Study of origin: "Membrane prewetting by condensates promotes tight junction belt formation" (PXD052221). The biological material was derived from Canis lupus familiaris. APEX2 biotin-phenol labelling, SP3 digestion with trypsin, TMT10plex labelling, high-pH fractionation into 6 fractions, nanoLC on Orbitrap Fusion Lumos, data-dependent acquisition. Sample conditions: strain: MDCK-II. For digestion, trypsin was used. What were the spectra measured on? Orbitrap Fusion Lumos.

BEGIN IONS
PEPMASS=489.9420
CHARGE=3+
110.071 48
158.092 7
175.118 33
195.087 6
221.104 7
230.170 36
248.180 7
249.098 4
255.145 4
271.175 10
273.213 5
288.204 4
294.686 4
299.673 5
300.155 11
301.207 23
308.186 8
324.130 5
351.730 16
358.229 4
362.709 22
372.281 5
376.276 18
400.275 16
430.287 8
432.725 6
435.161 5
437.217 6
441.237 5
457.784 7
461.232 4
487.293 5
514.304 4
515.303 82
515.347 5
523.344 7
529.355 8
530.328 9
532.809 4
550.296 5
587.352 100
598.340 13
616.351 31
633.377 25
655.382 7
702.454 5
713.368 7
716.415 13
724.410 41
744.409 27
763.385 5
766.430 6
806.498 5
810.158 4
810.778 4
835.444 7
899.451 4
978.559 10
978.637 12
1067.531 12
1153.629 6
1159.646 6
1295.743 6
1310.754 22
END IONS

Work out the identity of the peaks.
110.071 [H immonium], 158.092 [y1-NH3], 175.118 [y1], 195.087 [int. HG], 230.170 [tag ion], 271.175 [y2-NH3], 273.213 [a1], 288.204 [y2], 300.155 [int. GEI], 301.207 [b1], 324.130 [int. HGE], 362.709 [y6 2+], 372.281 [a2], 400.275 [b2], 432.725 [b6-NH3 2+], 437.217 [int. HGEI], 441.237 [b6 2+], 461.232 [b7-NH3 2+], 515.303 [b3], 530.328 [y4], 587.352 [y5], 598.340 [b4-H2O], 616.351 [b4], 716.415 [a5], 724.410 [y6], 744.409 [b5], 835.444 [y7-NH3], 1067.531 [b8]

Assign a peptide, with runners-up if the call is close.
[TMT6plex]-AVDTQHGEILR
How sure: almost certain

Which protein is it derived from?
Scavenger receptor class A member 3 (SCARA3, A0A8C0SYG4), residues 467 to 477.

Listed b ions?
b1, b2, b3, b4, b5, b6 and b8.

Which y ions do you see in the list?
y1, y2, y4, y5 and y6.